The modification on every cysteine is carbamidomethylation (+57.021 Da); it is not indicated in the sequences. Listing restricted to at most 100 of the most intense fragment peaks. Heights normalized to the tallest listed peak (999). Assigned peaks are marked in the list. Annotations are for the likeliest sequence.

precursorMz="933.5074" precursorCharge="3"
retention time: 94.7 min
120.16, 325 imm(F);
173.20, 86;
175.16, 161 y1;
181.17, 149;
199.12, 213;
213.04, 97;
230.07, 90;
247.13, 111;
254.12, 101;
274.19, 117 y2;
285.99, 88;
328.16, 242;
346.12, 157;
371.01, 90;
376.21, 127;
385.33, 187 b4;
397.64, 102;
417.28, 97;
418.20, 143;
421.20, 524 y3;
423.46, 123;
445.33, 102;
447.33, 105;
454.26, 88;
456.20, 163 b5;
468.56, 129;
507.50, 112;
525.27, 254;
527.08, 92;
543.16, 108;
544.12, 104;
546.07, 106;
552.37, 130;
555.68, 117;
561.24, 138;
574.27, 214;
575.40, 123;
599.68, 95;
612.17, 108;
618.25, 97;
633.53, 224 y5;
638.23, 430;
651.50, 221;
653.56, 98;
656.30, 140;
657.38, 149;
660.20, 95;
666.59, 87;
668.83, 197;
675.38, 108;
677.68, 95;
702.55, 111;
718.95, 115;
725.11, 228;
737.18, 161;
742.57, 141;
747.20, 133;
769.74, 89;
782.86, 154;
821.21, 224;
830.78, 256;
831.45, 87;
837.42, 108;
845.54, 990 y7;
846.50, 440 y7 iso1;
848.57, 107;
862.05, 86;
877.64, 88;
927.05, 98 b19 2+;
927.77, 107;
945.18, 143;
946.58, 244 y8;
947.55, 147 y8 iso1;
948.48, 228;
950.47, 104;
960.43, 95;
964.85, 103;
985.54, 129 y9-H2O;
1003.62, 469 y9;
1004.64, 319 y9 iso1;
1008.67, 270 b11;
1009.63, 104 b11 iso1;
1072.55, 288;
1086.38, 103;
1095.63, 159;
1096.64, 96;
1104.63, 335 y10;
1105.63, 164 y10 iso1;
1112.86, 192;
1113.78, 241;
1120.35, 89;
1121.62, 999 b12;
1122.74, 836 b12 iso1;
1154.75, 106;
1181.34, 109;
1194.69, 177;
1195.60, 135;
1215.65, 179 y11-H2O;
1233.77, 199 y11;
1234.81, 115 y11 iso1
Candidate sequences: {"GTLIAGSHGTLLPTFVETGTPDLVFVR": "99%"}
Modified residues: none | Backbone bonds with an ion: 13 of 26 | Protein match: Formylmethanofuran dehydrogenase subunit C (Mext_1824, A0ABF7PFK3) | Residues: 199-225 | Taxon: Methylorubrum extorquens | Precursor neutral mass: 2797.500 Da | Residues whose order the peaks leave open: G1-I4, G6-L11, P13-V16, P21-D22, L23-V24

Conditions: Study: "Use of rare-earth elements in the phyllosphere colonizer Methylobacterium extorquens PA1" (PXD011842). Sampled organism(s): Methylorubrum extorquens PA1. Sample details: strain: PA1; material: bacterial cells. For digestion, trypsin was used. These are HCD spectra acquired on Orbitrap Fusion. The fragment scans are low resolution (about ±0.5 m/z).